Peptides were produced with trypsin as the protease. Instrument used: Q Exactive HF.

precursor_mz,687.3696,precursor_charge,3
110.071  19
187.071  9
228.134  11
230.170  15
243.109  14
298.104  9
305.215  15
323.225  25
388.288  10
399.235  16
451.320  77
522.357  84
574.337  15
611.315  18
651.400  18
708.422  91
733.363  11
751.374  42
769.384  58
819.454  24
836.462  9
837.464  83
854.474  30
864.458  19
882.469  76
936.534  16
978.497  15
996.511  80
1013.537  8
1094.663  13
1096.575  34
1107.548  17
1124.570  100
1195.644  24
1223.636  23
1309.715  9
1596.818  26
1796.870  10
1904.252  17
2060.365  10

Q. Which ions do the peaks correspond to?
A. 1124.570 b10, 708.422 y4, 522.357 y2, 837.464 y5, 996.511 b9, 451.320 y1, 882.469 b8, 769.384 b7, 751.374 b7-H2O, 1096.575 a10, 854.474 a8, 1195.644 a11, 819.454 y5-H2O, 1223.636 b11, 864.458 b8-H2O, 651.400 y3, 611.315 b5, 1107.548 b10-NH3, 936.534 y6, 399.235 b3, 978.497 b9-H2O, 305.215 whole tag, 243.109 internal NQ, 228.134 internal LN, 187.071 internal EG

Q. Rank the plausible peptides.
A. ELRPDGTLNQVEGEAK(+304.21)
Match probability: 0.99